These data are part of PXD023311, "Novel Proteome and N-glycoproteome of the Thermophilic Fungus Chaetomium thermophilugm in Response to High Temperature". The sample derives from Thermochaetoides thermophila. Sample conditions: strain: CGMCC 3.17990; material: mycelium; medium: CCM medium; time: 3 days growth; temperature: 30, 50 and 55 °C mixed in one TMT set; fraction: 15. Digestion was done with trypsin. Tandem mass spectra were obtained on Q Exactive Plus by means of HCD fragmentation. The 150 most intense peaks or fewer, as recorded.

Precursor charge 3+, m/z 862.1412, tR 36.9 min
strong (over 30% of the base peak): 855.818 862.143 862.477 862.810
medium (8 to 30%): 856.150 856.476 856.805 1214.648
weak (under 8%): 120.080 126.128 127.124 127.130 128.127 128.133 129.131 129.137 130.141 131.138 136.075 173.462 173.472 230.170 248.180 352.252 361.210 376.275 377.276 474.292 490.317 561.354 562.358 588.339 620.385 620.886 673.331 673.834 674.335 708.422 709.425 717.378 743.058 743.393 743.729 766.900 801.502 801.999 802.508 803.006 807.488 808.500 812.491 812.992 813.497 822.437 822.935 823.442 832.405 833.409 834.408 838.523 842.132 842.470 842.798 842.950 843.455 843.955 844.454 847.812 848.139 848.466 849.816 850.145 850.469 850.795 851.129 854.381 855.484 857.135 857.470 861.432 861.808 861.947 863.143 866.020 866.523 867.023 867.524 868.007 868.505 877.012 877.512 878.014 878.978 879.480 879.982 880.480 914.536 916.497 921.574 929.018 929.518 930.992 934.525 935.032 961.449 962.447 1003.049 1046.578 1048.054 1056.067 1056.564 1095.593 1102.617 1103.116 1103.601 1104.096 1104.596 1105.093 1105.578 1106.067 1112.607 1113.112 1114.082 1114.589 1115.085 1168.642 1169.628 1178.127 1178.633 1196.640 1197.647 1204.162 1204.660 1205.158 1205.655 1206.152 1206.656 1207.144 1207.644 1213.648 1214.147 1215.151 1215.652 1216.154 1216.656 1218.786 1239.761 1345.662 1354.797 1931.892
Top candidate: no peptide assigned
Observed mass: 2583.402 Da